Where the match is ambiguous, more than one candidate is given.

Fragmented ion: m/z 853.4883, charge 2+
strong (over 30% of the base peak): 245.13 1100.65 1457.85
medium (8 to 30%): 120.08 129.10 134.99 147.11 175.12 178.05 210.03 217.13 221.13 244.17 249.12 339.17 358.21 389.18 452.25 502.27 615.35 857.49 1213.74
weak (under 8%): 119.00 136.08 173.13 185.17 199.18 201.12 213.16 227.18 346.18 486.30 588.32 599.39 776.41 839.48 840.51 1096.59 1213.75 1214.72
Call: TFPFLPYQILKNPK
Chance of being right: 0.99
Competing matches: none close
Modifications: none | Formula: C85H128N18O19 | Mass error: +1.0 ppm | Share of listed intensity explained: 76% | Backbone bonds with an ion: 9 of 13 | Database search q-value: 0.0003 | Taxon: Saccharomyces cerevisiae | Precursor neutral mass: 1704.962 Da
Fragment matches:
  120.08 immonium F
  129.10 y1-H2O
  136.08 immonium Y
  147.11 y1
  199.18 internal-IL-CO
  217.13 internal-FP-CO
  221.13 a2
  227.18 internal-IL
  244.17 y2
  245.13 internal-FP
  249.12 b2
  346.18 b3
  358.21 y3
  389.18 internal-PYQ
  486.30 y4
  502.27 internal-LPYQ
  588.32 b5-H2O
  599.39 y5
  615.35 internal-PYQIL
  1100.65 y9
  1213.74 y10
  1457.85 y12

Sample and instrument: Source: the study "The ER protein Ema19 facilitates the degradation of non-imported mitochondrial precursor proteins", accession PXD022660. Species listed for the study: Chlamydomonas reinhardtii and Saccharomyces cerevisiae. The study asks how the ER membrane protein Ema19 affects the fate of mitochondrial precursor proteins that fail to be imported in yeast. The sample: material: cell lysate; medium: full medium with 2% glucose; extract: GFP-Trap co-immunoprecipitation, on-bead tryptic digest. The digestion used trypsin. Data were collected on Q Exactive HF. Note that fragments of known charge are reported as if singly charged.